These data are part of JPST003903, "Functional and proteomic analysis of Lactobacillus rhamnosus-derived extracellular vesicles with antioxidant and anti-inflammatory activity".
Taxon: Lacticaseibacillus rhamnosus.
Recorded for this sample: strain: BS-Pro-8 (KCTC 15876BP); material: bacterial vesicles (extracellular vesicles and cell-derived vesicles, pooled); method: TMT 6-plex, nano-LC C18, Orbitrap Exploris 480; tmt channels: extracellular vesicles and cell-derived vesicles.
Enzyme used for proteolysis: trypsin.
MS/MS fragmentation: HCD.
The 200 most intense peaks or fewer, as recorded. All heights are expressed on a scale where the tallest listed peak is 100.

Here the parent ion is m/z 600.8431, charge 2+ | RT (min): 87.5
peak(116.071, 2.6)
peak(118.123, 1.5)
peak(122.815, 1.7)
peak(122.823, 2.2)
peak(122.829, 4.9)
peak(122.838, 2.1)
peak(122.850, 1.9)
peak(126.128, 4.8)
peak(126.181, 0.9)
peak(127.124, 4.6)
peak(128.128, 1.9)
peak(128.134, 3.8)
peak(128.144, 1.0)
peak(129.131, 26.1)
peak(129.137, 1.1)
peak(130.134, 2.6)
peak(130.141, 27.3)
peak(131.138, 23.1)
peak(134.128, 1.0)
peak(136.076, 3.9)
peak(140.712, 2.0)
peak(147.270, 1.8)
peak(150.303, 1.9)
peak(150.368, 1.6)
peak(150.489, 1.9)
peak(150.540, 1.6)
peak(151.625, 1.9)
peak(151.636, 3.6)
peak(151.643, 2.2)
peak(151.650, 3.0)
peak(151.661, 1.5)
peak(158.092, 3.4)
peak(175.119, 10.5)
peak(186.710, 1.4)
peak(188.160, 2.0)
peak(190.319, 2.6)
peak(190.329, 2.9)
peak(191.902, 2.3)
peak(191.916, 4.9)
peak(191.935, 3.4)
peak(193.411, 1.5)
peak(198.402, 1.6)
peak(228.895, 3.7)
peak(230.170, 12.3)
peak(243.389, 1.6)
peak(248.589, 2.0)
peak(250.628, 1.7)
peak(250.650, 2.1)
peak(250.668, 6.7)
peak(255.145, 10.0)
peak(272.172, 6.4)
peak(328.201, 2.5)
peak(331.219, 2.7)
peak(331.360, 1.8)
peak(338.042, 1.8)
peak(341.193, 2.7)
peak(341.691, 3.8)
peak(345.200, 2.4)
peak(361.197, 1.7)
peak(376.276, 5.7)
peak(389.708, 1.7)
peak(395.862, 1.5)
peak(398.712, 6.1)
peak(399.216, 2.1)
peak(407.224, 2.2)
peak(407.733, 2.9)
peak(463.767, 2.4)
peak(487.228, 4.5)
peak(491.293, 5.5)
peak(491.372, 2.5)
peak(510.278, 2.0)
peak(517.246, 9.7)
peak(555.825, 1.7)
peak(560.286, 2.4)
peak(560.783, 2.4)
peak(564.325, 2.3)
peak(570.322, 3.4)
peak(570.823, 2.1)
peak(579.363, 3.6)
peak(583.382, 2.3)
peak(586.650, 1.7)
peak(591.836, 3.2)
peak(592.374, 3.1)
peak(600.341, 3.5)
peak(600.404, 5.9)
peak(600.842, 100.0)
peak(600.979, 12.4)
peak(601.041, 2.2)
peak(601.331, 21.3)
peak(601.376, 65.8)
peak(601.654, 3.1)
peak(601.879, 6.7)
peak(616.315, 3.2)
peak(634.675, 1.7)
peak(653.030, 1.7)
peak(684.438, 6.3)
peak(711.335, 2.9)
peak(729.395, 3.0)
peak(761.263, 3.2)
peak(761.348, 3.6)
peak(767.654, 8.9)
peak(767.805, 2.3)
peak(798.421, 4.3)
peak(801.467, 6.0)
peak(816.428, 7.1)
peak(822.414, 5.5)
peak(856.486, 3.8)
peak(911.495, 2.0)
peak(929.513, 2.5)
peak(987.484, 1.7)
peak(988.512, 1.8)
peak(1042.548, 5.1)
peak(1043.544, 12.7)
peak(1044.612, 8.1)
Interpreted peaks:
- y1 +R, 175.119
- y2 +P, 272.172
- y6, 684.438
- y8 +GD, 856.486
- b1 +(+229.16)-N(+0.98), 345.200
- b3 +GD, 517.246
- b4 +V, 616.315
- b5 +L, 729.395
- b6 +S, 816.428
- b7 +I, 929.513
- y1-17, 158.092
- y2-17, 255.145
- b6-18, 798.421
- b7-18, 911.495
- p-18^2+, 591.836
- p^2+, 600.842
- intact tag, 230.170
- reporter, 126.128
- reporter, 127.124
- reporter, 128.128
- reporter, 128.134
- reporter, 129.131
- reporter, 129.137
- reporter, 130.134
- reporter, 130.141
- reporter, 131.138
Top candidate: (+229.16)-N(+0.98)GDVLSIPR [0.99]
Calculated mass: 1199.6713 Da | Explained intensity: 45% | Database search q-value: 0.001 | Observed mass: 1199.672 Da | Stretches of unproven order: G2-D3